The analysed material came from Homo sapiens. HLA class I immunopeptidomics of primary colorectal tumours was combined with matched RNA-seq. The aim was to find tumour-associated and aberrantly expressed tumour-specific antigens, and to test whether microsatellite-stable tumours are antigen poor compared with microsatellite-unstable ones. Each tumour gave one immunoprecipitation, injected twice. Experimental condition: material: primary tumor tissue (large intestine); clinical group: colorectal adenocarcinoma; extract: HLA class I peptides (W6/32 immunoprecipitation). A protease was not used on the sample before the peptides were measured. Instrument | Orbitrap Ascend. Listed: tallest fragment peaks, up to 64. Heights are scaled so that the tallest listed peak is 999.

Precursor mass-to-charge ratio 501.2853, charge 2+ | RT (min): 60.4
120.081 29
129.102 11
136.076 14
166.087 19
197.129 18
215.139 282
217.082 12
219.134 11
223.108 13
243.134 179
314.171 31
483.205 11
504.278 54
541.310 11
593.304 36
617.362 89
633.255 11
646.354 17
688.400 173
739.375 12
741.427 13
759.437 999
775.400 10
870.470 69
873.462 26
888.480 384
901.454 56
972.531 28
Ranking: {"IEAALRESL": 0.99}
Elemental formula: C43H76N12O15 | Calculated mass: 1000.5553 Da | Precursor mass error: +0.7 ppm | Share of listed intensity explained: 88% | Bond coverage: 7 of 8 | Protein match: G1/S-specific cyclin-D3 (CCND3, P30281) | Protein's organism: Homo sapiens | Observed mass: 1000.556 Da | Order not shown by the fragments: R6-E7
Explained peaks: 215.139 a2, 217.082 internal ES, 219.134 y2, 243.134 b2, 314.171 b3, 504.278 y4, 617.362 y5, 688.400 y6, 741.427 y7-H2O, 759.437 y7, 870.470 b8, 888.480 y8